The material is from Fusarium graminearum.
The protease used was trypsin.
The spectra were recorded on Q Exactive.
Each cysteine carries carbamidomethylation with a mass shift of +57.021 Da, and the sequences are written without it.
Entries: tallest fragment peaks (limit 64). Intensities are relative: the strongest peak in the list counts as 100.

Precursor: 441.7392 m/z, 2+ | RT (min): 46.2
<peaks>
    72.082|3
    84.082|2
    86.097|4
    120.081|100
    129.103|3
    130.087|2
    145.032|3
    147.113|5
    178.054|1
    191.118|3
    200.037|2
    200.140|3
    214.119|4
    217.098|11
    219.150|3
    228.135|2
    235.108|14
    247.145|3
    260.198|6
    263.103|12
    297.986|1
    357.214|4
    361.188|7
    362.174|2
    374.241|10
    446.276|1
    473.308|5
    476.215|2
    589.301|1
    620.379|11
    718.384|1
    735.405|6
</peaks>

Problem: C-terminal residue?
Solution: K, that is, lysine.

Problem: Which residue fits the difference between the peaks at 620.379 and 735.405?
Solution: Subtraction gives 115.026, which matches the residue mass of aspartate (D) (115.027).

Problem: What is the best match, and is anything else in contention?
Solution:
  FDFVNLK [99%]

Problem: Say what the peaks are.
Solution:
- 72.082: imm. V
- 84.082: imm. K-NH3
- 86.097: imm. L/I
- 120.081: imm. F
- 129.103: y1-H2O
- 130.087: y1-NH3
- 147.113: y1
- 200.140: int. NL-CO
- 214.119: int. VN
- 219.150: int. FV-CO
- 228.135: int. NL
- 235.108: a2
- 247.145: int. FV
- 260.198: y2
- 263.103: b2
- 357.214: y3-NH3
- 361.188: int. FVN
- 362.174: int. DFV
- 374.241: y3
- 473.308: y4
- 476.215: int. DFVN
- 620.379: y5
- 718.384: y6-NH3
- 735.405: y6

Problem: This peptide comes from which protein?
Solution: homoisocitrate dehydrogenase (FUG_LOCUS580670, A0A2H3FUC9, Gibberella zeae), residues 39 to 45.

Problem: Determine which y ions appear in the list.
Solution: y1, y2, y3, y4, y5 and y6.